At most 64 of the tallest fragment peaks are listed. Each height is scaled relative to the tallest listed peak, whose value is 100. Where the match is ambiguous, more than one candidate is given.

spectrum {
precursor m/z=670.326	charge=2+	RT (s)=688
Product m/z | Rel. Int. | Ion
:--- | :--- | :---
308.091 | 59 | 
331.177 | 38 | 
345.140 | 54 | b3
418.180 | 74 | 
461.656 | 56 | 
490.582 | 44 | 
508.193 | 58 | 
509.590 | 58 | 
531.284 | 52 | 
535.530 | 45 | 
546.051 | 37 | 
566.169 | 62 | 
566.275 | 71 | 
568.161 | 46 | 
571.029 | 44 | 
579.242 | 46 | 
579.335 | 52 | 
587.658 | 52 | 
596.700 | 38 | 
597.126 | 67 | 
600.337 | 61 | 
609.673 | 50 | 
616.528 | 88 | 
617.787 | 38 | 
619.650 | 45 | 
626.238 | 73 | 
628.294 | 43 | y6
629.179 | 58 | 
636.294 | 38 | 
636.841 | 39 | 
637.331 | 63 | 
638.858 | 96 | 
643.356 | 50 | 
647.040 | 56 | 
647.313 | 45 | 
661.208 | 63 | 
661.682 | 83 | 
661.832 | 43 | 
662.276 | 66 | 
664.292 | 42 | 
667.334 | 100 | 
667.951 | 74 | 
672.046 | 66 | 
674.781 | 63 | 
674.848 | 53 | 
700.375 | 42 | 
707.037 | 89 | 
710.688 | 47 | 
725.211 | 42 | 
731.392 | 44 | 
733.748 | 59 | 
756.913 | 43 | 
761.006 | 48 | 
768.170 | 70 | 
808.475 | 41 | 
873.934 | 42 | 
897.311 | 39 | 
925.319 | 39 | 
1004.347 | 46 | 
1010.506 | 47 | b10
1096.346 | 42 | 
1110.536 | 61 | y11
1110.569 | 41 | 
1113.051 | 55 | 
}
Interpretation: TQDPAKAPNSPDV (90%)
Mods: none | Molecular formula: C56H90N16O22 | Calculated monoisotopic mass: 1338.6416 Da | Intensity explained: 6% | Bonds covered: 4 of 12 | Protein match: Argininosuccinate synthase (Ass1, P16460)

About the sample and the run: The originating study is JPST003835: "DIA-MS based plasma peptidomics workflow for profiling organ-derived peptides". Sample: Mus musculus. Experimental condition: material: liver; extract: endogenous peptide extract. Digestion: none; peptides measured without protease treatment. Measurements were performed with timsTOF HT as the instrument.